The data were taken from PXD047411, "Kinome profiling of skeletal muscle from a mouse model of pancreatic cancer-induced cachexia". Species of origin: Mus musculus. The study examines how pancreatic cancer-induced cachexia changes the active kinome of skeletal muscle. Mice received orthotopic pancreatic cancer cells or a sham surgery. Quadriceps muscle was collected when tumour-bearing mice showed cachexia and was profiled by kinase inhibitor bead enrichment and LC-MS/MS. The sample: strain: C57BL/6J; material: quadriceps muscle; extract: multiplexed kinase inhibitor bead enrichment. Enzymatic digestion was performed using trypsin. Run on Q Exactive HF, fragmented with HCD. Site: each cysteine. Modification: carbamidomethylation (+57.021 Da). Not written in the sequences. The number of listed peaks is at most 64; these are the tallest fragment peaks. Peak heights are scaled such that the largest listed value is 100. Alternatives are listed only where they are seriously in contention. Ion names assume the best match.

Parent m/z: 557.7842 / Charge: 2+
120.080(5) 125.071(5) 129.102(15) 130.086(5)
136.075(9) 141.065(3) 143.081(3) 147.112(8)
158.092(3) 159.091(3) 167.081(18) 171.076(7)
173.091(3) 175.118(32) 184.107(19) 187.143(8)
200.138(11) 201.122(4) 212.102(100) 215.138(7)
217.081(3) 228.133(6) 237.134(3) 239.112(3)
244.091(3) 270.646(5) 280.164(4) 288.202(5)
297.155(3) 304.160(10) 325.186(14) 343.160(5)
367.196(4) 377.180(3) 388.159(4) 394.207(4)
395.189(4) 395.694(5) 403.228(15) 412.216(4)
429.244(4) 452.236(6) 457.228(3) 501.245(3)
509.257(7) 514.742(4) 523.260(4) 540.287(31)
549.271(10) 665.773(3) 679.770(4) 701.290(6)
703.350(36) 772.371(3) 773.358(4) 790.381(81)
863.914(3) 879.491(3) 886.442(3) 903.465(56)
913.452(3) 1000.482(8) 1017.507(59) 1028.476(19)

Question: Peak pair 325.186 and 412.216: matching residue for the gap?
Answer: Difference 87.030, in line with serine (S) (residue mass 87.032).

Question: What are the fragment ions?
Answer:
* 175.118 = y1 +R
* 304.160 = y2 +E
* 403.228 = y3 +V
* 540.287 = y4 +H
* 270.646 = y4++
* 703.350 = y5 +Y
* 790.381 = y6 +S
* 395.694 = y6++
* 903.465 = y7 +L
* 452.236 = y7++
* 1017.507 = y8 +N
* 509.257 = y8++
* 212.102 = b2 +PN
* 325.186 = b3 +L
* 412.216 = b4 +S
* 158.092 = y1-NH3
* 523.260 = y4-NH3
* 772.371 = y6-H2O
* 773.358 = y6-NH3
* 886.442 = y7-NH3
* 1000.482 = y8-NH3
* 394.207 = b4-H2O
* 395.189 = b4-NH3
* 184.107 = a2
* 549.271 = prec-NH3++
* 200.138 = internal NL-CO
* 201.122 = internal LS
* 228.133 = internal NL
* 237.134 = internal HV
* 388.159 = internal SYH
* 501.245 = internal LSYH
* 136.075 = immonium Y

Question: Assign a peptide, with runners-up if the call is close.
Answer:
  PNLSYHVER | 99%

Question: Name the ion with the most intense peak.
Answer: Ion b2 is the peak at m/z 212.102: the first 2 residues (PN), charge 1+.

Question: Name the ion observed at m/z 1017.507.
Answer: The ion observed at m/z 1017.507 is y8. It represents the last 8 residues (NLSYHVER), charge 1+.

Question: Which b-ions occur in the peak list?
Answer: b2, b3 and b4.

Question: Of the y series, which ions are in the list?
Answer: y1, y2, y3, y4, y5, y6, y7 and y8.